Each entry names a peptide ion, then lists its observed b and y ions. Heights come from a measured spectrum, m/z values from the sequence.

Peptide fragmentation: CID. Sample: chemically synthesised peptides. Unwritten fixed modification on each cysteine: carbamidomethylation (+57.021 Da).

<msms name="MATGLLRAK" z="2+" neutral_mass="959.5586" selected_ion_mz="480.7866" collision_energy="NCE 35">
<peak_list>
<Peak mz="147.113" rel_int="2" label="y1"/>
<Peak mz="203.085" rel_int="16" label="b2"/>
<Peak mz="218.150" rel_int="5" label="y2"/>
<Peak mz="244.171" rel_int="1" label="y4^2"/>
<Peak mz="300.713" rel_int="2" label="y5^2"/>
<Peak mz="304.133" rel_int="17" label="b3"/>
<Peak mz="329.224" rel_int="3" label="y6^2"/>
<Peak mz="361.154" rel_int="7" label="b4"/>
<Peak mz="374.251" rel_int="18" label="y3"/>
<Peak mz="379.748" rel_int="100" label="y7^2"/>
<Peak mz="407.734" rel_int="5" label="b8^2"/>
<Peak mz="415.266" rel_int="31" label="y8^2"/>
<Peak mz="474.238" rel_int="5" label="b5"/>
<Peak mz="487.335" rel_int="35" label="y4"/>
<Peak mz="587.322" rel_int="2" label="b6"/>
<Peak mz="600.419" rel_int="13" label="y5"/>
<Peak mz="657.441" rel_int="54" label="y6"/>
<Peak mz="743.423" rel_int="11" label="b7"/>
<Peak mz="758.488" rel_int="71" label="y7"/>
<Peak mz="814.460" rel_int="16" label="b8"/>
<Peak mz="829.525" rel_int="16" label="y8"/>
</peak_list>
</msms>

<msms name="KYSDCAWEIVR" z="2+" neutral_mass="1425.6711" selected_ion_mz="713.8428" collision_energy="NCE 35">
<peak_list>
<Peak mz="274.187" rel_int="8" label="y2"/>
<Peak mz="292.166" rel_int="8" label="b2"/>
<Peak mz="327.631" rel_int="1" label="b5^2"/>
<Peak mz="363.150" rel_int="2" label="b6^2"/>
<Peak mz="379.198" rel_int="2" label="b3"/>
<Peak mz="387.219" rel_int="15" label="y6^2"/>
<Peak mz="387.271" rel_int="15" label="y3"/>
<Peak mz="456.189" rel_int="1" label="b7^2"/>
<Peak mz="467.234" rel_int="1" label="y7^2"/>
<Peak mz="494.225" rel_int="45" label="b4"/>
<Peak mz="516.314" rel_int="20" label="y4"/>
<Peak mz="524.748" rel_int="1" label="y8^2"/>
<Peak mz="568.264" rel_int="2" label="y9^2"/>
<Peak mz="577.253" rel_int="1" label="b9^2"/>
<Peak mz="649.795" rel_int="10" label="y10^2"/>
<Peak mz="654.255" rel_int="4" label="b5"/>
<Peak mz="702.393" rel_int="29" label="y5"/>
<Peak mz="725.292" rel_int="3" label="b6"/>
<Peak mz="773.430" rel_int="19" label="y6"/>
<Peak mz="911.372" rel_int="10" label="b7"/>
<Peak mz="933.461" rel_int="100" label="y7"/>
<Peak mz="1040.414" rel_int="12" label="b8"/>
<Peak mz="1048.488" rel_int="27" label="y8"/>
<Peak mz="1135.520" rel_int="98" label="y9"/>
<Peak mz="1153.498" rel_int="7" label="b9"/>
<Peak mz="1252.567" rel_int="13" label="b10"/>
<Peak mz="1298.583" rel_int="78" label="y10"/>
</peak_list>
</msms>

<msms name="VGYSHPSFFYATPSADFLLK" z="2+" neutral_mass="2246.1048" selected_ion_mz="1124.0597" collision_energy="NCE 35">
<peak_list>
<Peak mz="373.281" rel_int="2" label="y3"/>
<Peak mz="407.193" rel_int="1" label="b4"/>
<Peak mz="520.349" rel_int="16" label="y4"/>
<Peak mz="544.251" rel_int="40" label="b5"/>
<Peak mz="593.272" rel_int="1" label="b10^2"/>
<Peak mz="613.327" rel_int="2" label="y11^2"/>
<Peak mz="635.376" rel_int="5" label="y5"/>
<Peak mz="641.304" rel_int="2" label="b6"/>
<Peak mz="679.314" rel_int="1" label="b12^2"/>
<Peak mz="706.413" rel_int="2" label="y6"/>
<Peak mz="728.336" rel_int="3" label="b7"/>
<Peak mz="760.395" rel_int="1" label="y13^2"/>
<Peak mz="771.357" rel_int="1" label="b14^2"/>
<Peak mz="793.445" rel_int="3" label="y7"/>
<Peak mz="806.875" rel_int="1" label="b15^2"/>
<Peak mz="852.438" rel_int="6" label="y15^2"/>
<Peak mz="864.389" rel_int="2" label="b16^2"/>
<Peak mz="875.405" rel_int="12" label="b8"/>
<Peak mz="890.498" rel_int="56" label="y8"/>
<Peak mz="920.967" rel_int="6" label="y16^2"/>
<Peak mz="937.923" rel_int="4" label="b17^2"/>
<Peak mz="964.483" rel_int="11" label="y17^2"/>
<Peak mz="991.546" rel_int="26" label="y9"/>
<Peak mz="994.465" rel_int="11" label="b18^2"/>
<Peak mz="1022.473" rel_int="20" label="b9"/>
<Peak mz="1046.015" rel_int="4" label="y18^2"/>
<Peak mz="1051.007" rel_int="2" label="b19^2"/>
<Peak mz="1062.583" rel_int="21" label="y10"/>
<Peak mz="1185.536" rel_int="20" label="b10"/>
<Peak mz="1225.646" rel_int="26" label="y11"/>
<Peak mz="1256.573" rel_int="26" label="b11"/>
<Peak mz="1357.621" rel_int="34" label="b12"/>
<Peak mz="1372.715" rel_int="21" label="y12"/>
<Peak mz="1454.674" rel_int="1" label="b13"/>
<Peak mz="1519.783" rel_int="7" label="y13"/>
<Peak mz="1541.706" rel_int="1" label="b14"/>
<Peak mz="1606.815" rel_int="8" label="y14"/>
<Peak mz="1612.743" rel_int="3" label="b15"/>
<Peak mz="1703.868" rel_int="100" label="y15"/>
<Peak mz="1727.770" rel_int="13" label="b16"/>
<Peak mz="1840.927" rel_int="2" label="y16"/>
<Peak mz="1874.838" rel_int="2" label="b17"/>
<Peak mz="1987.922" rel_int="4" label="b18"/>
</peak_list>
</msms>

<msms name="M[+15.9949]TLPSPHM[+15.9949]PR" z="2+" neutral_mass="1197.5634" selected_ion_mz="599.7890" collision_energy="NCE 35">
<peak_list>
<Peak mz="175.119" rel_int="1" label="y1"/>
<Peak mz="249.090" rel_int="22" label="b2"/>
<Peak mz="272.172" rel_int="12" label="y2"/>
<Peak mz="327.163" rel_int="2" label="y5^2"/>
<Peak mz="362.174" rel_int="20" label="b3"/>
<Peak mz="419.205" rel_int="12" label="y7^2"/>
<Peak mz="419.207" rel_int="12" label="y3"/>
<Peak mz="459.227" rel_int="1" label="b4"/>
<Peak mz="464.207" rel_int="2" label="b8^2"/>
<Peak mz="475.747" rel_int="12" label="y8^2"/>
<Peak mz="512.733" rel_int="3" label="b9^2"/>
<Peak mz="526.271" rel_int="5" label="y9^2"/>
<Peak mz="546.259" rel_int="10" label="b5"/>
<Peak mz="556.266" rel_int="15" label="y4"/>
<Peak mz="643.312" rel_int="1" label="b6"/>
<Peak mz="653.319" rel_int="12" label="y5"/>
<Peak mz="740.351" rel_int="3" label="y6"/>
<Peak mz="780.371" rel_int="4" label="b7"/>
<Peak mz="837.404" rel_int="100" label="y7"/>
<Peak mz="927.406" rel_int="10" label="b8"/>
<Peak mz="950.488" rel_int="3" label="y8"/>
<Peak mz="1024.459" rel_int="3" label="b9"/>
<Peak mz="1051.535" rel_int="4" label="y9"/>
</peak_list>
</msms>

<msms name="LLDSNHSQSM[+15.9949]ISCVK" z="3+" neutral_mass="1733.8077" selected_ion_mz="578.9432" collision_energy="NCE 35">
<peak_list>
<Peak mz="227.175" rel_int="6" label="b2"/>
<Peak mz="246.181" rel_int="1" label="y2"/>
<Peak mz="247.126" rel_int="1" label="y4^2"/>
<Peak mz="303.668" rel_int="1" label="y5^2"/>
<Peak mz="340.672" rel_int="1" label="b6^2"/>
<Peak mz="342.202" rel_int="1" label="b3"/>
<Peak mz="377.185" rel_int="1" label="y6^2"/>
<Peak mz="384.188" rel_int="1" label="b7^2"/>
<Peak mz="406.212" rel_int="1" label="y3"/>
<Peak mz="420.701" rel_int="2" label="y7^2"/>
<Peak mz="429.234" rel_int="1" label="b4"/>
<Peak mz="448.217" rel_int="2" label="b8^2"/>
<Peak mz="491.733" rel_int="1" label="b9^2"/>
<Peak mz="493.244" rel_int="4" label="y4"/>
<Peak mz="543.277" rel_int="1" label="b5"/>
<Peak mz="565.251" rel_int="3" label="b10^2"/>
<Peak mz="596.776" rel_int="1" label="y10^2"/>
<Peak mz="606.328" rel_int="3" label="y5"/>
<Peak mz="621.793" rel_int="2" label="b11^2"/>
<Peak mz="653.798" rel_int="2" label="y11^2"/>
<Peak mz="665.309" rel_int="1" label="b12^2"/>
<Peak mz="680.336" rel_int="1" label="b6"/>
<Peak mz="697.314" rel_int="8" label="y12^2"/>
<Peak mz="753.363" rel_int="1" label="y6"/>
<Peak mz="754.827" rel_int="100" label="y13^2"/>
<Peak mz="767.368" rel_int="1" label="b7"/>
<Peak mz="794.858" rel_int="1" label="b14^2"/>
<Peak mz="811.369" rel_int="11" label="y14^2"/>
<Peak mz="840.395" rel_int="2" label="y7"/>
<Peak mz="895.427" rel_int="1" label="b8"/>
<Peak mz="968.454" rel_int="1" label="y8"/>
<Peak mz="982.459" rel_int="1" label="b9"/>
<Peak mz="1055.486" rel_int="1" label="y9"/>
<Peak mz="1129.494" rel_int="1" label="b10"/>
<Peak mz="1192.545" rel_int="1" label="y10"/>
</peak_list>
</msms>

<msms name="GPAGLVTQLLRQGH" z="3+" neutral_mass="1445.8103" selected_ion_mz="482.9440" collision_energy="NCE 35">
<peak_list>
<Peak mz="155.081" rel_int="12" label="b2"/>
<Peak mz="156.077" rel_int="4" label="y1"/>
<Peak mz="171.082" rel_int="1" label="y3^2"/>
<Peak mz="213.098" rel_int="2" label="y2"/>
<Peak mz="226.119" rel_int="15" label="b3"/>
<Peak mz="249.133" rel_int="1" label="y4^2"/>
<Peak mz="283.140" rel_int="7" label="b4"/>
<Peak mz="305.675" rel_int="5" label="y5^2"/>
<Peak mz="341.157" rel_int="3" label="y3"/>
<Peak mz="362.217" rel_int="2" label="y6^2"/>
<Peak mz="396.224" rel_int="30" label="b5"/>
<Peak mz="426.246" rel_int="9" label="y7^2"/>
<Peak mz="476.770" rel_int="33" label="y8^2"/>
<Peak mz="495.293" rel_int="8" label="b6"/>
<Peak mz="497.258" rel_int="6" label="y4"/>
<Peak mz="526.304" rel_int="91" label="y9^2"/>
<Peak mz="553.838" rel_int="1" label="b11^2"/>
<Peak mz="582.846" rel_int="44" label="y10^2"/>
<Peak mz="596.340" rel_int="2" label="b7"/>
<Peak mz="610.342" rel_int="5" label="y5"/>
<Peak mz="611.357" rel_int="94" label="y11^2"/>
<Peak mz="617.867" rel_int="1" label="b12^2"/>
<Peak mz="646.875" rel_int="100" label="y12^2"/>
<Peak mz="695.402" rel_int="1" label="y13^2"/>
<Peak mz="723.426" rel_int="3" label="y6"/>
<Peak mz="724.399" rel_int="3" label="b8"/>
<Peak mz="837.483" rel_int="1" label="b9"/>
<Peak mz="851.485" rel_int="1" label="y7"/>
<Peak mz="950.567" rel_int="1" label="b10"/>
<Peak mz="952.532" rel_int="2" label="y8"/>
<Peak mz="1106.668" rel_int="1" label="b11"/>
</peak_list>
</msms>

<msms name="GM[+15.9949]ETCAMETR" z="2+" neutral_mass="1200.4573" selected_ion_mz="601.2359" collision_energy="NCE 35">
<peak_list>
<Peak mz="175.119" rel_int="14" label="y1"/>
<Peak mz="205.064" rel_int="21" label="b2"/>
<Peak mz="276.167" rel_int="51" label="y2"/>
<Peak mz="304.147" rel_int="4" label="y5^2"/>
<Peak mz="334.107" rel_int="19" label="b3"/>
<Peak mz="384.162" rel_int="3" label="y6^2"/>
<Peak mz="405.209" rel_int="73" label="y3"/>
<Peak mz="434.686" rel_int="5" label="y7^2"/>
<Peak mz="435.154" rel_int="23" label="b4"/>
<Peak mz="499.208" rel_int="9" label="y8^2"/>
<Peak mz="536.250" rel_int="55" label="y4"/>
<Peak mz="572.725" rel_int="10" label="y9^2"/>
<Peak mz="595.185" rel_int="6" label="b5"/>
<Peak mz="607.287" rel_int="15" label="y5"/>
<Peak mz="666.222" rel_int="21" label="b6"/>
<Peak mz="767.317" rel_int="74" label="y6"/>
<Peak mz="797.263" rel_int="37" label="b7"/>
<Peak mz="868.365" rel_int="77" label="y7"/>
<Peak mz="926.305" rel_int="31" label="b8"/>
<Peak mz="997.408" rel_int="100" label="y8"/>
<Peak mz="1027.353" rel_int="18" label="b9"/>
</peak_list>
</msms>